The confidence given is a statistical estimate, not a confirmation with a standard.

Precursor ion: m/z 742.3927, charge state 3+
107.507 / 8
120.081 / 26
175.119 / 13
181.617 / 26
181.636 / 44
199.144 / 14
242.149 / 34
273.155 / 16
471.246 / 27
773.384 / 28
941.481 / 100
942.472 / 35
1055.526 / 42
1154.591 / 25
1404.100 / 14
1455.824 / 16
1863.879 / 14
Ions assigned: 175.119: y1 +R | 773.384: y6 | 941.481: y8 +PA | 471.246: y8^2+ | 1055.526: y9 +N | 1154.591: y10 +V | 242.149: b2 +LQ | 120.081: Imm-F
Match: LQLALQEFQVNPANQNLER
Probability correct: 0.90
Monoisotopic mass: 2224.1600 Da
Precursor mass error: -1.7 ppm
Explained intensity: 61%
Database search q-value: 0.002

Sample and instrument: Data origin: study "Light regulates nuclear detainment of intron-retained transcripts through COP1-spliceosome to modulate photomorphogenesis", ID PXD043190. Sample source (organism): Arabidopsis thaliana. Immunoprecipitation of tagged DCS proteins, on-bead Lys-C/trypsin digestion, StageTip cleanup; Easy-nLC 1200 with a 35 cm C18 column, 75 min gradient; Orbitrap Eclipse DDA with HCD fragmentation and ion-trap MS2. Sample details: genotype: DCS3 overexpression (HA tag); treatment: immunoprecipitation bait DCS3 (HA tag). The proteins had been digested by trypsin. Peptides were fragmented with HCD.